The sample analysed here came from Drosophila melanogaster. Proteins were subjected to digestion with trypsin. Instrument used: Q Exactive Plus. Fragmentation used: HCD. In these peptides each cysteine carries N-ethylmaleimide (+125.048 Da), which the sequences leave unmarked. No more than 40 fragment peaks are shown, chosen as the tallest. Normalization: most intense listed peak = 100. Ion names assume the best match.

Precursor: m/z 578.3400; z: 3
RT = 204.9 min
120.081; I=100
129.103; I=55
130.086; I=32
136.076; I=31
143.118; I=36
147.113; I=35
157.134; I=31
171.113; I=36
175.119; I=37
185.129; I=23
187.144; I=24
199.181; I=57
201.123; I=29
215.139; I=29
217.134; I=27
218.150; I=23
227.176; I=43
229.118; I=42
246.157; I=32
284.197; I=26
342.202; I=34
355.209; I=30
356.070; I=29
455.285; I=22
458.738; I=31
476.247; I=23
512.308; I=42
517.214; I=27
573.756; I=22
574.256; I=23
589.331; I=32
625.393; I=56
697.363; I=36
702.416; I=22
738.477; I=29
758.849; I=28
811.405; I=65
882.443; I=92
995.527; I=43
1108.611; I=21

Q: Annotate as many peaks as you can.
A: 147.113 [y1], 218.150 [y2], 355.209 [y3], 697.363 [y7], 811.405 [y8], 882.443 [y9], 995.527 [y10], 1108.611 [y11], 171.113 [b2], 284.197 [b3], 512.308 [b5], 625.393 [b6], 738.477 [b7], 129.103 [y1-H2O], 130.086 [y1-NH3], 201.123 [y2-NH3], 143.118 [a2], 157.134 [internal LA-CO], 185.129 [internal LA], 199.181 [internal IL-CO], 227.176 [internal IL], 229.118 [internal VE], 342.202 [internal IVE], 455.285 [internal IVEI]

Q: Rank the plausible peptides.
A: IGIVEILLANGADVHAK
Confidence: 90%